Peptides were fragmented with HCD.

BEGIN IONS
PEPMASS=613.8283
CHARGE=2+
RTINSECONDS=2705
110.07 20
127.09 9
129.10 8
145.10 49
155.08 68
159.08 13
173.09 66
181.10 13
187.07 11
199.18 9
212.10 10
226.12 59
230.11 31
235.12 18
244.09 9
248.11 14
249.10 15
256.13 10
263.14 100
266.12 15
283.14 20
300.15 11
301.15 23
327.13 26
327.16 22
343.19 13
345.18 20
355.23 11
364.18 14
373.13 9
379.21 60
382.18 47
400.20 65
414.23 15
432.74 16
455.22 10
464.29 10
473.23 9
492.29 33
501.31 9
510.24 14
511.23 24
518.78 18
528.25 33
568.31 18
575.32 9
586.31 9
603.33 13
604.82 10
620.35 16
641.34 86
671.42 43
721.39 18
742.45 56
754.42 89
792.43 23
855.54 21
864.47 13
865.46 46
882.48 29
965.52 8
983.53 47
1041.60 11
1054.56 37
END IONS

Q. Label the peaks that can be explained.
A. [(110.07, "Imm-H"), (145.10, "a2"), (155.08, "b2-H2O"), (173.09, "b2"), (212.10, "internal-TQ-H2O"), (226.12, "b3-H2O"), (230.11, "internal-TQ"), (235.12, "internal-HP"), (263.14, "y2"), (266.12, "internal-QH"), (283.14, "internal-ATQ-H2O"), (301.15, "internal-ATQ"), (327.16, "b4-H2O"), (343.19, "internal-TQL"), (345.18, "b4"), (355.23, "internal-QLL"), (379.21, "internal-LQH"), (382.18, "y3-H2O"), (400.20, "y3"), (414.23, "internal-ATQL"), (455.22, "b5-H2O"), (473.23, "b5"), (492.29, "internal-LLQH"), (511.23, "y4-NH3"), (518.78, "y9-H2O++"), (528.25, "y4"), (568.31, "b6-H2O"), (586.31, "b6"), (604.82, "prec-H2O++"), (641.34, "y5"), (754.42, "y6"), (865.46, "y7-NH3"), (882.48, "y7"), (965.52, "y8-H2O"), (983.53, "y8"), (1054.56, "y9")]

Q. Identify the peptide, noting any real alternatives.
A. ATATQLLQHPF
Confidence in the match: confident

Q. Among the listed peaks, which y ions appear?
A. y2, y3, y4, y5, y6, y7, y8 and y9.

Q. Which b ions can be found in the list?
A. b2, b4, b5 and b6.

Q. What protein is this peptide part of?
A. Serine/threonine-protein kinase 3 (STK3, Q13188), residues 267 to 277; number of other genes with the same peptide: 1.